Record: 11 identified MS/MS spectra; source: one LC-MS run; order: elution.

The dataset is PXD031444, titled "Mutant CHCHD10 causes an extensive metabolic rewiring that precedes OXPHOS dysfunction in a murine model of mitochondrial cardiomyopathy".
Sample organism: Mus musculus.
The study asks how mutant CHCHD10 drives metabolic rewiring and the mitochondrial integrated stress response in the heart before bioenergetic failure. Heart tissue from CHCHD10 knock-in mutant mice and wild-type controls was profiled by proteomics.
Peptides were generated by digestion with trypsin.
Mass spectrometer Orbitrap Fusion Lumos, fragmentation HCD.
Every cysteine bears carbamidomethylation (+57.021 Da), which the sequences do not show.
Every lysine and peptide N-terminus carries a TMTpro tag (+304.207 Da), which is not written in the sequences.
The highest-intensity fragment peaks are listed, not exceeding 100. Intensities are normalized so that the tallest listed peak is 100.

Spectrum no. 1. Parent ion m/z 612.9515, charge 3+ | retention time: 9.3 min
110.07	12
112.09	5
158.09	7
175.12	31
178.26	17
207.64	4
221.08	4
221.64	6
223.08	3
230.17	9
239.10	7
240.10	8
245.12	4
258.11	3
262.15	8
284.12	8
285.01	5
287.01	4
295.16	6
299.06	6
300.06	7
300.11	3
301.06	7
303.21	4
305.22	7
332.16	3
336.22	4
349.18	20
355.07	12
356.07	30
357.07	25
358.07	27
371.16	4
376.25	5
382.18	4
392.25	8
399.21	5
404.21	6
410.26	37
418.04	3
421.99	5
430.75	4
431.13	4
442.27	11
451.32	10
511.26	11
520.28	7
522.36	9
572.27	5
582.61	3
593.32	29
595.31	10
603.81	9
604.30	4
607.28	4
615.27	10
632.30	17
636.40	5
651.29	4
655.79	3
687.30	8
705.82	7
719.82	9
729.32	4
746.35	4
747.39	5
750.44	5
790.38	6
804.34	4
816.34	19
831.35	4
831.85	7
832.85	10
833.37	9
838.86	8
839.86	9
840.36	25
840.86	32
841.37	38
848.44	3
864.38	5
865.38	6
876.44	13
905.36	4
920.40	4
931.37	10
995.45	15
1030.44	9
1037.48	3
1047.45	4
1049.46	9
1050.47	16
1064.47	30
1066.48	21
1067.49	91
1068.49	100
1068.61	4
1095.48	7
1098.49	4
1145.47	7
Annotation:
y1 +R	175.12
y2 +S	262.15
y3 +H	399.21
y5 +CQ	687.30
y6 +E	816.34
y7 +D	931.37
y8 +V	1030.44
y9 +D	1145.47
y10²⁺ +R	651.29
b1 +A	376.25
b4²⁺ +CRD	404.21
b6²⁺ +VD	511.26
b8²⁺ +EC	655.79
b9²⁺ +Q	719.82
y1-NH3	158.09
y2-NH3	245.12
y3-NH3	382.18
b4-NH3	790.38
precursor-NH3³⁺	607.28
immonium H	110.07
immonium R-NH3	112.09
whole tag	305.22
Hits:
- ACRDVDECQHSR	99%
From protein: Nidogen-1 (Nid1, P10493)

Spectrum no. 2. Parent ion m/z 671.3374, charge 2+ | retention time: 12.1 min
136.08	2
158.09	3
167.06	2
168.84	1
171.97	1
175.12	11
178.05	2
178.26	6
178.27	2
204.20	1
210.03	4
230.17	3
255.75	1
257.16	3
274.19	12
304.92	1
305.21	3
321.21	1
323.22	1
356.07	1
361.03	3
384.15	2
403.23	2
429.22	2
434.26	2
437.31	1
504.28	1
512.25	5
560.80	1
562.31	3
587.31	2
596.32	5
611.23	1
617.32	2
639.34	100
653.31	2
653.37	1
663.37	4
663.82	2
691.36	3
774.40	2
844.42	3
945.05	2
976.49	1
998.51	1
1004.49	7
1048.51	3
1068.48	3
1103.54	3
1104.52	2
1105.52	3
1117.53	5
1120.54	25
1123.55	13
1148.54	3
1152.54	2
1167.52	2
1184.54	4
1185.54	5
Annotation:
y1 +R	175.12
y2 +V	274.19
y3 +E	403.23
y4 +T	504.28
b1 +E	434.26
b2 +Q	562.31
b3 +E	691.36
b6 +M(+15.99)TE	1068.48
y1-NH3	158.09
y2-NH3	257.16
y5-CH4SO	587.31
y7-CH4SO	844.42
b6-CH4SO	1004.49
a3	663.37
precursor-CH4SO²⁺	639.34
whole tag	305.21
Hits:
- EQEM(+15.99)TEVR	99%
From protein: Lamin-B2 (Lmnb2, P21619)

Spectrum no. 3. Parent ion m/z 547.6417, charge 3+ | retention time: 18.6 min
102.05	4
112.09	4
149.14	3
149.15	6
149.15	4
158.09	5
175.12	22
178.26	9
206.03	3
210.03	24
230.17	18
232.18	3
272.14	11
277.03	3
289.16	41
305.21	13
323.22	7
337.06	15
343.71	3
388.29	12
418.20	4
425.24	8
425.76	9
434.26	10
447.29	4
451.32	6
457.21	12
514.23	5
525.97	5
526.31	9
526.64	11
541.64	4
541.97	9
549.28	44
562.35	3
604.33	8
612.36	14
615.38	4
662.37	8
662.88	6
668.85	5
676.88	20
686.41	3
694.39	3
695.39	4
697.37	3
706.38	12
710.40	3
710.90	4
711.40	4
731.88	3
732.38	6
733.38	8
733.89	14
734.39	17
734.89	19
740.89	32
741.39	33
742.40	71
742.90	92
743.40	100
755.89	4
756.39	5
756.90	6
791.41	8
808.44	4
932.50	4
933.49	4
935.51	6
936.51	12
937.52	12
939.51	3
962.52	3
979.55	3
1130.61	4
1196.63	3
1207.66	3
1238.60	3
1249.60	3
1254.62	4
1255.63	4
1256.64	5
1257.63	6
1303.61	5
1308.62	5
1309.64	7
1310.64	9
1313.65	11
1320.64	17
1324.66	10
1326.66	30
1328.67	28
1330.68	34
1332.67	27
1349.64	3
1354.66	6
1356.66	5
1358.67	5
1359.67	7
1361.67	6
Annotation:
y1 +R	175.12
y2 +N	289.16
y3 +E	418.20
y4²⁺ +K	425.76
y5 +E	979.55
y7 +DI	1207.66
y7²⁺	604.33
b1 +E	434.26
b2 +D	549.28
b3 +I	662.37
b4 +E	791.41
b5²⁺ +K	612.36
b6²⁺ +E	676.88
y1-NH3	158.09
y2-NH3	272.14
y5-NH3	962.52
precursor-H2O³⁺	541.64
precursor-NH3³⁺	541.97
immonium E	102.05
immonium R-NH3	112.09
whole tag	305.21
Hits:
- EDIEKENR	99%
From protein: Troponin I, cardiac muscle (Tnni3, P48787)

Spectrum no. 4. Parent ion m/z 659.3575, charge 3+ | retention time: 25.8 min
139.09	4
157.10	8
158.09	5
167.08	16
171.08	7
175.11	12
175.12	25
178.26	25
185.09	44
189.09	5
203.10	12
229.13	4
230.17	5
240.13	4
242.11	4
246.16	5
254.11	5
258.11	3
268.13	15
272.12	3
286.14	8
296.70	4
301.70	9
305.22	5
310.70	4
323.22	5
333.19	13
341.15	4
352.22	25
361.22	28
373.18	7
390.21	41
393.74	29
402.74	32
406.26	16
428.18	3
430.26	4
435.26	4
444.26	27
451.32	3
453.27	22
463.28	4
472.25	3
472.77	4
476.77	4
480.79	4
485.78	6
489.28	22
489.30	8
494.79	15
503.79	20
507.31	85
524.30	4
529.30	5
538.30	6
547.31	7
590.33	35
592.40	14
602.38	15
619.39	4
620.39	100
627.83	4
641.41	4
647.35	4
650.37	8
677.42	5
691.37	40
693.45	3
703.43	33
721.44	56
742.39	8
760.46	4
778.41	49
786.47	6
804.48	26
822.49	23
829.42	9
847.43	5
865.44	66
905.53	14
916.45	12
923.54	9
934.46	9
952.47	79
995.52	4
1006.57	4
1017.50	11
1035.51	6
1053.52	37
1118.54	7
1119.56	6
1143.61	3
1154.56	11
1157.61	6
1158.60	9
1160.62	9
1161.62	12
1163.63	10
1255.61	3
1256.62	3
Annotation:
y1 +R	175.12
y2 +A	246.16
y3 +S	333.19
y4 +G	390.21
y5 +V	489.28
y6 +T	590.33
y7 +T	691.37
y8 +S	778.41
y9 +S	865.44
y10 +S	952.47
y11 +T	1053.52
y12 +T	1154.56
y13 +T	1255.61
b1 +T	406.26
b2 +T	507.31
b3 +I	620.39
b4 +T	721.44
b5 +T	822.49
b6 +T	923.54
y1-NH3	158.09
y2-NH3	229.13
y4-NH3	373.18
y5-NH3	472.25
y9-H2O	847.43
y10-H2O	934.46
y11-H2O	1035.51
b2-H2O	489.30
b3-H2O	602.38
b4-H2O	703.43
b5-H2O	804.48
b6-H2O	905.53
b7-H2O	1006.57
a3	592.40
a4	693.45
int. VG	157.10
int. TS-H2O	171.08
int. TT-CO	175.11
int. TT-H2O	185.09
int. TS	189.09
int. TT	203.10
whole tag	305.22
y13 13C	1256.62
Hits:
- TTITTTTSSSTTVGSAR	99%
From protein: Myeloid-associated differentiation marker (Myadm, O35682)

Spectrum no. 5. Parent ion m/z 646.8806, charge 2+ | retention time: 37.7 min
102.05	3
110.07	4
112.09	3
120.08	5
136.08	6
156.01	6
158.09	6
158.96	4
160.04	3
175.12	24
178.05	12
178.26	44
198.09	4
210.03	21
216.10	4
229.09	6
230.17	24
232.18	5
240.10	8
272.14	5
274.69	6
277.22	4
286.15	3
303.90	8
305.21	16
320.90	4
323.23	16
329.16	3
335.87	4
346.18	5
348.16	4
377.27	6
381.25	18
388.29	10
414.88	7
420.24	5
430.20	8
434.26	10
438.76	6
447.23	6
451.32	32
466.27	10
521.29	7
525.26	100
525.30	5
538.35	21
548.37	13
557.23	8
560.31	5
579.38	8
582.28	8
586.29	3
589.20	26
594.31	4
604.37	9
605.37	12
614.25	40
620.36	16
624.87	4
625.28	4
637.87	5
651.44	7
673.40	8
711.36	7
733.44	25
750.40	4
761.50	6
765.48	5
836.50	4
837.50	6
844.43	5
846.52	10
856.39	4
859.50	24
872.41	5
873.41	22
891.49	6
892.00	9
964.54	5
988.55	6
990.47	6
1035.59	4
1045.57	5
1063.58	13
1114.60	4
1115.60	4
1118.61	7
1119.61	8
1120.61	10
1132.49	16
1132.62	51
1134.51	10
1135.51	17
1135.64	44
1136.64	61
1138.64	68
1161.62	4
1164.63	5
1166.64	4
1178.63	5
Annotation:
y1 +R	175.12
y4 +GGG	346.18
y5 +T	447.23
y6 +I	560.31
y7 +L	673.40
y9 +SV	859.50
b1 +E	434.26
b2 +S	521.29
b3 +V	620.36
b4 +L	733.44
b5 +I	846.52
y1-NH3	158.09
y3-NH3	272.14
y4-NH3	329.16
y5-NH3	430.20
precursor-H2O²⁺	637.87
immonium E	102.05
immonium R-NH3	112.09
whole tag	305.21
Hits:
- ESVLITGGGR	90%
From protein: Short-chain dehydrogenase/reductase 3 (Dhrs3, O88876)

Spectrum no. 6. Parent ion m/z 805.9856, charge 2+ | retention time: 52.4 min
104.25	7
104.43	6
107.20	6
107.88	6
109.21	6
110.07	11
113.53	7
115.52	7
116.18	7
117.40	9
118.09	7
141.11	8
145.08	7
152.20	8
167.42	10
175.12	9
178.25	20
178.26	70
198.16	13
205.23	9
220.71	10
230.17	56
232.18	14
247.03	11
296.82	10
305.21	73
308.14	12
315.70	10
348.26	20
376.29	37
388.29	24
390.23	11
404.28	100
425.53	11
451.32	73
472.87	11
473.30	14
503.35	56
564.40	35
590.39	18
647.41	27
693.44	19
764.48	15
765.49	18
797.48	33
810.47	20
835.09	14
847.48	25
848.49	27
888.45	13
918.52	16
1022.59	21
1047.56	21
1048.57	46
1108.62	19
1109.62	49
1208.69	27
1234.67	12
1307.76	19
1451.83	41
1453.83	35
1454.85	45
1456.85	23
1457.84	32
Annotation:
y1 +K	451.32
y2 +L	564.40
y3 +E	693.44
y4 +A	764.48
y8	1108.62
b1 +V	404.28
b2 +V	503.35
b3 +S	590.39
b4 +G	647.41
b6 +AE	847.48
b7 +A	918.52
b8 +E	1047.56
a1	376.29
whole tag	305.21
b6 13C	848.49
Hits:
- VVSGAEAELK	99%
From protein: Obscurin-like protein 1 (Obsl1, D3YYU8)

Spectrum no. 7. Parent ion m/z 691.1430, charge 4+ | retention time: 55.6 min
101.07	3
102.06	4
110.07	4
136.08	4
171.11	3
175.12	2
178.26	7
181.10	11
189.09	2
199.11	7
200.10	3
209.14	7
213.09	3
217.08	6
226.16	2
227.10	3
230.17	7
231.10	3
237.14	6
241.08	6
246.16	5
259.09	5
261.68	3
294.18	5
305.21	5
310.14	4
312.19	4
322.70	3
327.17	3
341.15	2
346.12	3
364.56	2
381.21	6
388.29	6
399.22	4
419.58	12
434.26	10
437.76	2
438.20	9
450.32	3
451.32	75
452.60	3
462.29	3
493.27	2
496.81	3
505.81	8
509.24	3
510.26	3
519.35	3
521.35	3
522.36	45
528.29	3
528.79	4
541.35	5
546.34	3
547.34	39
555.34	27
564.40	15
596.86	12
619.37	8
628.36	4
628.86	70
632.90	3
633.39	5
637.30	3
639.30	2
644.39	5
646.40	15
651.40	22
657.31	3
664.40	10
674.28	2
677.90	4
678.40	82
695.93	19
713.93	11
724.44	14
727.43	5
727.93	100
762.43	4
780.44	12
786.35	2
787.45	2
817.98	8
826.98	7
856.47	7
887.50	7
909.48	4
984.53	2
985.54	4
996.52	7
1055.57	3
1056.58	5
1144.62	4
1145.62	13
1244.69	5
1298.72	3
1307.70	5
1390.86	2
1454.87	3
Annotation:
y1 +K	451.32
y1²⁺	226.16
y2 +A	522.36
y2²⁺	261.68
y3 +E	651.40
y4 +E	780.44
y5 +E	909.48
y6 +S	996.52
y9 +PTL	1307.70
b3²⁺ +KGE	462.29
b4²⁺ +S	505.81
b5²⁺ +V	555.34
b6²⁺ +M(+15.99)	628.86
b7²⁺ +V	678.40
b8 +V	1454.87
b8²⁺	727.93
b10²⁺ +PT	826.98
y3-H2O	633.39
y4-H2O	762.43
b4-H2O²⁺	496.81
b5-H2O²⁺	546.34
b8-CH4SO	1390.86
b10-H2O²⁺	817.98
int. PT-CO	171.11
int. PT-H2O	181.10
int. ES-CO	189.09
int. PT	199.11
int. ES	217.08
int. EE-CO	231.10
int. EE-H2O	241.08
int. EE	259.09
int. PTL-H2O	294.18
int. PTL	312.19
int. SEE	346.12
int. PTLS	399.22
int. PTLSEE	657.31
immonium E	102.06
whole tag	305.21
Hits:
- KGESVM(+15.99)VVPTLSEEEAK	99%
From protein: Peroxiredoxin-6 (Prdx6, O08709)
Looks chimeric with: ELPPDQAQYCIK (3+), giving b2 547.34, y2 564.40, b3 644.39, y3 724.44, b5 856.47, y4 887.50, b6 984.53, b7 1055.57

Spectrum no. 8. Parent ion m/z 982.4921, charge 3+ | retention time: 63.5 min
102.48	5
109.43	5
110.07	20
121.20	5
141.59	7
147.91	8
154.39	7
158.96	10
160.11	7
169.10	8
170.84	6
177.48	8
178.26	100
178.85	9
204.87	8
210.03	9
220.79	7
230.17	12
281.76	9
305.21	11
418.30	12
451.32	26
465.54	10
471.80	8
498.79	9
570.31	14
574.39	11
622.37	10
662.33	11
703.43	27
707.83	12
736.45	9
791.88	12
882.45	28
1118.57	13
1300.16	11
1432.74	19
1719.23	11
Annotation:
y7	882.45
y9 +HV	1118.57
y12 +SVQ	1432.74
b1 +L	418.30
b3 +GV	574.39
b4 +E	703.43
b8²⁺	570.31
b10²⁺ +DC	707.83
b12-H2O²⁺	791.88
immonium H	110.07
whole tag	305.21
Hits:
- LGVEPSHDDCVSVQHVCTIVSFR	90%
From protein: Hexokinase-1 (Hk1, P17710)

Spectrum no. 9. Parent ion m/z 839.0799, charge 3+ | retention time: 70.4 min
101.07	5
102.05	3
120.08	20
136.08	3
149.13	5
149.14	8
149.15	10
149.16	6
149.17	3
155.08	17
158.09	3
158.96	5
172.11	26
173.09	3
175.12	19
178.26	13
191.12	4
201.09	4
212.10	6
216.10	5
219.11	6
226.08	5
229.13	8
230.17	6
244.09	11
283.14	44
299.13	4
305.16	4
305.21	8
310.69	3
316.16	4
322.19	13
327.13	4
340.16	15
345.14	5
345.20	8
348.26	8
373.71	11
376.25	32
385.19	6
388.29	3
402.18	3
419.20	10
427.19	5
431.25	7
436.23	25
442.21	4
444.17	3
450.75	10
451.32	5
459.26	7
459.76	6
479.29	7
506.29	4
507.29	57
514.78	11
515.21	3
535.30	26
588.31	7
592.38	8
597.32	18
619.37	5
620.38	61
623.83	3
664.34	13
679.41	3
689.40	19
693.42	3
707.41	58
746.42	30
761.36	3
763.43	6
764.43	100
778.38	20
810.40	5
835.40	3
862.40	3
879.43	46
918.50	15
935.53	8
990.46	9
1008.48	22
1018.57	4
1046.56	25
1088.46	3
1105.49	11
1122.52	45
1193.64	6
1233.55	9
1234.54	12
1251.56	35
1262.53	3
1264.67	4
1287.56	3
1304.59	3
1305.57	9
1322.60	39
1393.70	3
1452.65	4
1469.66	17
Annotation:
y1 +R	175.12
y2 +F	322.19
y3 +N	436.23
y4 +V	535.30
y5 +E	664.34
y6 +N	778.38
y7 +T	879.43
y8 +E	1008.48
y9 +N	1122.52
y10 +E	1251.56
y11 +A	1322.60
y12 +F	1469.66
b1 +A	376.25
b2 +M	507.29
b3 +L	620.38
b4 +S	707.41
b5 +G	764.43
b7 +PG	918.50
b8 +Q	1046.56
b9 +F	1193.64
b10 +A	1264.67
b11 +E	1393.70
y1-NH3	158.09
y2-NH3	305.16
y3-NH3	419.20
y6-NH3	761.36
y7-NH3	862.40
y8-H2O	990.46
y9-NH3	1105.49
y10-H2O	1233.55
y10-NH3	1234.54
y11-H2O	1304.59
y11-NH3	1305.57
y12-NH3	1452.65
b4-H2O	689.40
b5-H2O	746.42
a1	348.26
a2	479.29
a3	592.38
a4	679.41
a8	1018.57
int. GP	155.08
int. AE-CO	173.09
int. FA-CO	191.12
int. AE	201.09
int. GPG	212.10
int. TN	216.10
int. FA	219.11
int. EN-H2O	226.08
int. EN	244.09
int. PGQ	283.14
int. SGPG	299.13
int. NET-H2O	327.13
int. GPGQ	340.16
int. NET	345.14
int. AENE	444.17
immonium Q	101.07
immonium E	102.05
immonium F	120.08
whole tag	305.21
Hits:
- AMLSGPGQFAENETNEVNFR	99%
From protein: Elongin-C (Eloc, P83940)

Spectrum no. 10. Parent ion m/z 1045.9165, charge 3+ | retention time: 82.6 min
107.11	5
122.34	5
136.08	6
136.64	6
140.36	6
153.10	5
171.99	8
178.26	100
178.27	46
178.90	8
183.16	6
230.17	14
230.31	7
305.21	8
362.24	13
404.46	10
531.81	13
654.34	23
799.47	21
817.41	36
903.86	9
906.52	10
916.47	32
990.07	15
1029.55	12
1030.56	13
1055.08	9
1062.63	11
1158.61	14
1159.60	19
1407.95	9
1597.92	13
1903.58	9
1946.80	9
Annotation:
y5	906.52
y6 +R	1062.63
y6²⁺	531.81
y11	1597.92
y11²⁺	799.47
b1 +G	362.24
b3 +YE	654.34
b4 +Y	817.41
b5 +V	916.47
b6 +L	1029.55
b7 +E	1158.61
immonium Y	136.08
whole tag	305.21
Hits:
- GYEYVLEPSPVPLPLDRPQETK	90%
From protein: RCC1-like G exchanging factor-like protein (Rcc1l, Q9CYF5)

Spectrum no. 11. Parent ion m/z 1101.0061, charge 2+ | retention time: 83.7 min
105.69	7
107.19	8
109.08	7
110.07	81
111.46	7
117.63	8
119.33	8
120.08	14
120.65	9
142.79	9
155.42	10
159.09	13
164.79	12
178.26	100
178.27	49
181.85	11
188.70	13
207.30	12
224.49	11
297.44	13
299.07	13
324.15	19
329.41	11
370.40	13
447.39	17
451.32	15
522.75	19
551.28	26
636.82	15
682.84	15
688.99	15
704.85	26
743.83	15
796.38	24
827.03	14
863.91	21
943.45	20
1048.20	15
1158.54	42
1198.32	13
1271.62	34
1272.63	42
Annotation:
b2 +MD	551.28
b5 +SGT	796.38
b6 +F	943.45
b8 +TN	1158.54
b9 +L	1271.62
b10²⁺ +H	704.85
immonium H	110.07
immonium F	120.08
immonium W	159.09
b9 13C	1272.63
Hits:
- MDSGTFTNLHWMEVND	90%
From protein: Peptide deformylase, mitochondrial (Pdf, S4R2K0)